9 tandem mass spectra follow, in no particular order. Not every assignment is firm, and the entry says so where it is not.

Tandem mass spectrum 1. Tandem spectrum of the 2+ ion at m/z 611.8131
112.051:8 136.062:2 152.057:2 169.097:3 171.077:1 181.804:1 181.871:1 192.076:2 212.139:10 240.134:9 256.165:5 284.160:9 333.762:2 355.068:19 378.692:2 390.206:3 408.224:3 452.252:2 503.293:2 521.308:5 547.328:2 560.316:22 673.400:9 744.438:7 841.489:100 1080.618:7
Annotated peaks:
y3 +QSR	390.206
y4 +I	503.293
y5 +G	560.316
y6 +L	673.400
y7 +A	744.438
y8 +P	841.489
b2-H3PO4	171.077
b3-H3PO4	284.160
b5-H3PO4	452.252
PA internal	169.097
Top hit: TS[+79.9663]LPALGIQSR, probability 60% or T[+79.9663]SLPALGIQSR, probability 35%
Localization is not certain.

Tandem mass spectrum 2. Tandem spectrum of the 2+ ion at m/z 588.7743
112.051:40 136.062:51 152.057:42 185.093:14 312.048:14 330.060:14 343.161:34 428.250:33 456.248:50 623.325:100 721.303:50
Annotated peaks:
y6	721.303
b2 +SP	185.093
b4 +TG	343.161
b5 +I	456.248
y6-H3PO4	623.325
a5	428.250
Top hit: SPTGIPS[+79.9663]PGQR, probability 90%
Chemical formula: C46H78N15O19P
Intensity explained: 64%
Bonds covered: 3 of 10
Residues whose order the peaks leave open: S1-P2, T3-G4, P6-R11

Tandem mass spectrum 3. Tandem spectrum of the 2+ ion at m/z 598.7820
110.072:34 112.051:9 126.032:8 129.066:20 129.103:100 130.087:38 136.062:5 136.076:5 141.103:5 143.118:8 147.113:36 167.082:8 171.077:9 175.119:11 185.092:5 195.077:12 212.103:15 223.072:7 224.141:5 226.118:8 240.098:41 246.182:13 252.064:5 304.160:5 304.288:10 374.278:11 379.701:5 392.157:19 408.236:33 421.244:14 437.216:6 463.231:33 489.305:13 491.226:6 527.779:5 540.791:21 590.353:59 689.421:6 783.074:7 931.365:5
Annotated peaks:
y1 +K	147.113
y2 +V	246.182
y3 +K	374.278
y4 +D	489.305
y5 +T	590.353
y6 +V	689.421
b2 +[-17.0265]-QQ	240.098
y1-H2O	129.103
y1-NH3	130.087
b2-NH3	223.072
a2	212.103
Top hit: [-17.0265]-QQTS[+79.9663]VTDKVK, probability 75% or [-17.0265]-QQT[+79.9663]SVTDKVK, probability 20%
Localization is not certain.

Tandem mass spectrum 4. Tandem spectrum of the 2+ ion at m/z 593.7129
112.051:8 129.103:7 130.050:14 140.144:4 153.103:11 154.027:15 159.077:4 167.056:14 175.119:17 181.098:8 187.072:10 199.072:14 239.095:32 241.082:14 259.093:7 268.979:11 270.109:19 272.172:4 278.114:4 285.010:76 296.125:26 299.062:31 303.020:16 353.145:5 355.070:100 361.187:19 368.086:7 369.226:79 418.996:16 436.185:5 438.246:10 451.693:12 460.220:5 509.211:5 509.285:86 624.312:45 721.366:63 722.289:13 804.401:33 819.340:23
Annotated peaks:
y1 +R	175.119
y2 +P	272.172
y3 +P	369.226
y6 +DAS[+79.9663]	722.289
y7 +P	819.340
b2 +AD	187.072
b3 +T[+79.9663]	368.086
y4-H3PO4	438.246
y5-H3PO4	509.285
y6-H3PO4	624.312
y7-H3PO4	721.366
y7-H3PO4²⁺	361.187
y8-H3PO4²⁺	451.693
y9-H3PO4²⁺	509.211
b3-H3PO4	270.109
a2	159.077
Top hit: ADT[+79.9663]PDAS[+79.9663]PPR, probability 99%
Chemical formula: C42H69N13O23P2
Intensity explained: 47%
Bonds covered: 6 of 9
Residues whose order the peaks leave open: A1-D2, D5-S7

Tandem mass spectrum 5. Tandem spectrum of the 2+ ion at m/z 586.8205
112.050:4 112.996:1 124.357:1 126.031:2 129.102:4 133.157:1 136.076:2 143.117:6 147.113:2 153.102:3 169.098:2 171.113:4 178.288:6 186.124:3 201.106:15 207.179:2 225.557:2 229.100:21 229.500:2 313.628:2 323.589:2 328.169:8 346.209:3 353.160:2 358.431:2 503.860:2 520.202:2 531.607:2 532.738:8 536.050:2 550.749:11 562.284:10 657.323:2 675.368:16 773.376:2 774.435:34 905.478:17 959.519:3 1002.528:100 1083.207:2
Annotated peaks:
y1 +K	147.113
y3 +AQ	346.209
y5 +TD	562.284
y6 +L	675.368
y7 +V	774.435
y8 +M	905.478
y9 +P	1002.528
b2 +VA	171.113
y1-H2O	129.102
b2-H2O	153.102
a2	143.117
AP internal	169.098
PM-CO internal	201.106
PM internal	229.100
PMV internal	328.169
PMVLTD internal	657.323
Top hit: VAPMVLTDAQK, probability 99%
Chemical formula: C51H89N13O16S
Intensity explained: 79%
Bonds covered: 7 of 10
Residues whose order the peaks leave open: V1-A2, T7-D8, A9-Q10

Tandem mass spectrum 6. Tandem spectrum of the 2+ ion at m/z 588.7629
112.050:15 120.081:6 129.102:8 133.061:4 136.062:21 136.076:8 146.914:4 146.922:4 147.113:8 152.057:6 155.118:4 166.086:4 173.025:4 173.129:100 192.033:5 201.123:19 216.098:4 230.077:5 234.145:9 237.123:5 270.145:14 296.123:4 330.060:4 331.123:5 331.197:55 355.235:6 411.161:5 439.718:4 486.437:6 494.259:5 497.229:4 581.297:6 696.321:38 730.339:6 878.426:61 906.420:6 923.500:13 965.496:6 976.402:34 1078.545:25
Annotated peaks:
y1 +K	147.113
y2 +S	234.145
y3 +P	331.197
y4 +Y	494.259
y5 +S	581.297
y6 +D	696.321
y8 +S[+79.9663]L	976.402
b2 +SI	201.123
y1-H2O	129.102
y8-H3PO4	878.426
y8-H3PO4²⁺	439.718
b3-H3PO4	270.145
a2	173.129
Y immonium	136.076
Top hit: SIS[+79.9663]LDSYPSK, probability 99%
Chemical formula: C48H78N11O21P
Intensity explained: 67%
Bonds covered: 7 of 9
Residues whose order the peaks leave open: S1-I2, S3-L4

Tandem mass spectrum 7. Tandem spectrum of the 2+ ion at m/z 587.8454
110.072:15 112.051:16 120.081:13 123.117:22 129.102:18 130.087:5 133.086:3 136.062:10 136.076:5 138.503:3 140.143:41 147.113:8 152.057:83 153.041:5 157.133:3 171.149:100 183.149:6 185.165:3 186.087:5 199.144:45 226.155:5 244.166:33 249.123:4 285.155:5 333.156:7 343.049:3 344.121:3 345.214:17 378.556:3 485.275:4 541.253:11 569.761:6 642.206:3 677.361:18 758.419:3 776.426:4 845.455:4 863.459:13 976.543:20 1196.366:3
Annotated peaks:
y1 +K	147.113
y2 +P	244.166
y3 +T	345.214
y6 +NAF	677.361
y7 +V	776.426
y8 +S	863.459
y9 +L	976.543
b2 +VV	199.144
y1-H2O	129.102
y1-NH3	130.087
y2-H2O	226.155
y7-H2O	758.419
y8-H2O	845.455
a2	171.149
NA internal	186.087
FT internal	249.123
VNA internal	285.155
NAF internal	333.156
F immonium	120.081
Top hit: VVLSVNAFTPK, probability 99%
Chemical formula: C55H91N13O15
Intensity explained: 56%
Bonds covered: 7 of 10
Residues whose order the peaks leave open: N6-F8

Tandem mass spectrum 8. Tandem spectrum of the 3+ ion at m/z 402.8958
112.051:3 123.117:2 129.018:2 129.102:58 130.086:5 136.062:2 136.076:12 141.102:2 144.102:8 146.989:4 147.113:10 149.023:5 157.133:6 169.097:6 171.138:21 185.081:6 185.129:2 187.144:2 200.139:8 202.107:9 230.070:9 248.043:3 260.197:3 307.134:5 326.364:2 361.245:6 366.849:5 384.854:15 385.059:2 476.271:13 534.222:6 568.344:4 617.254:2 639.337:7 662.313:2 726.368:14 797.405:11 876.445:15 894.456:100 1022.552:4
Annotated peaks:
y1 +K	147.113
y2 +I	260.197
y3 +T	361.245
y4 +D	476.271
y5 +Y	639.337
y6 +S	726.368
y7 +A	797.405
y8 +P	894.456
y9 +K	1022.552
b2 +LA	185.129
b6	568.344
y1-H2O	129.102
y1-NH3	130.086
y8-H2O	876.445
a2	157.133
PA-CO internal	141.102
PA internal	169.097
AK internal	200.139
PASYD internal	534.222
Y immonium	136.076
Top hit: LAKPASYDTIK, probability 99%
Chemical formula: C55H91N13O17
Intensity explained: 73%
Bonds covered: 9 of 10
Residues whose order the peaks leave open: L1-A2

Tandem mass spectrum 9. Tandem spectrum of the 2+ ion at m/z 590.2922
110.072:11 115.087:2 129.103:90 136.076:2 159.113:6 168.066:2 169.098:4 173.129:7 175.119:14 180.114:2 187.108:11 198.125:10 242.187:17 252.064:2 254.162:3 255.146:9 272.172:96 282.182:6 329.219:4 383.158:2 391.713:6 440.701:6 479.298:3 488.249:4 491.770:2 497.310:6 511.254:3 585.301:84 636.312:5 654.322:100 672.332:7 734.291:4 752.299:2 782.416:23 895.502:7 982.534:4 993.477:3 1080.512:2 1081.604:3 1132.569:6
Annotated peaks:
y1 +R	175.119
y2 +P	272.172
y4 +SE	488.249
y5 +P	585.301
y6 +S[+79.9663]	752.299
y7²⁺ +K	440.701
y8 +L	993.477
y9 +S	1080.512
b2 +VS	187.108
y2-H2O	254.162
y2-NH3	255.146
y6-H3PO4	654.322
y6-H2O	734.291
y7-H3PO4	782.416
y7-H3PO4²⁺	391.713
y8-H3PO4	895.502
y9-H3PO4	982.534
y9-H3PO4²⁺	491.770
b2-H2O	169.098
b3-H2O	282.182
b5-H3PO4	497.310
a2	159.113
LK internal	242.187
SLK internal	329.219
Top hit: VSLKS[+79.9663]PSEPR, probability 99%
Chemical formula: C47H83N14O19P
Intensity explained: 73%
Bonds covered: 8 of 9
Residues whose order the peaks leave open: S7-E8

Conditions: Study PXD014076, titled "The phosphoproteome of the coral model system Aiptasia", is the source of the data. Organism: Exaiptasia diaphana. Urea lysis, FASP trypsin/Lys-C digestion, high pH reversed-phase fractionation, TiO2 phosphopeptide enrichment, nanoLC on C18 with Q Exactive HF (DDA) or Orbitrap Fusion Lumos (DIA). Conditions of this sample: material: whole anemones; extract: TiO2 phosphopeptide enrichment after high pH fractionation. The peptides result from digestion with trypsin. The software merged each recognised isotope cluster into one peak at charge 1.